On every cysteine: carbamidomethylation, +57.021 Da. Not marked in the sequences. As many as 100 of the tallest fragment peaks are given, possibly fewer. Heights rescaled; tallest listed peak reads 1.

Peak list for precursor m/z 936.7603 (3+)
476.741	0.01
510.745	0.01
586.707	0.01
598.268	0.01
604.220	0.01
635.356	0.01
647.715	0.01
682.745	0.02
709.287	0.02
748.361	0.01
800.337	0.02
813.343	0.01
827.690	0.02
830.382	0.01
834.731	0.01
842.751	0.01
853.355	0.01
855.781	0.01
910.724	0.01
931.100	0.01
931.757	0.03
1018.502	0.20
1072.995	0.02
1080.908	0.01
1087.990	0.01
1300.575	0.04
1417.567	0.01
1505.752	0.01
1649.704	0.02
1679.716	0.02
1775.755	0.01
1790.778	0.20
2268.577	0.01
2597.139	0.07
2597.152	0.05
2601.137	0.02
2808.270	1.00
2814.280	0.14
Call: PLPSCEEKSCDNPYIPNGDYSPLR (60%)
Observed mass: 2807.259 Da
What each peak is:
2808.270: precursor
1790.778: b15
1018.502: y9
709.287: b12²⁺
1505.752: y13
1417.567: b12
635.356: y5
931.100: precursor-NH3³⁺
813.343: b7

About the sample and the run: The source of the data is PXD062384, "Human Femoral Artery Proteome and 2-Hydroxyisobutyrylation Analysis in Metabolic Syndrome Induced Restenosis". The sample analysed here came from Homo sapiens. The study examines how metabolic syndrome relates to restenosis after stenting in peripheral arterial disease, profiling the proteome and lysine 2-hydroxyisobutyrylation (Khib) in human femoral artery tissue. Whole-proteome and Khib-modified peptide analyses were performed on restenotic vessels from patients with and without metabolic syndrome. Protease for the digest: trypsin. The spectra were recorded on timsTOF Pro. Processing: isotope clusters collapsed and converted to charge 1; other peaks left as measured.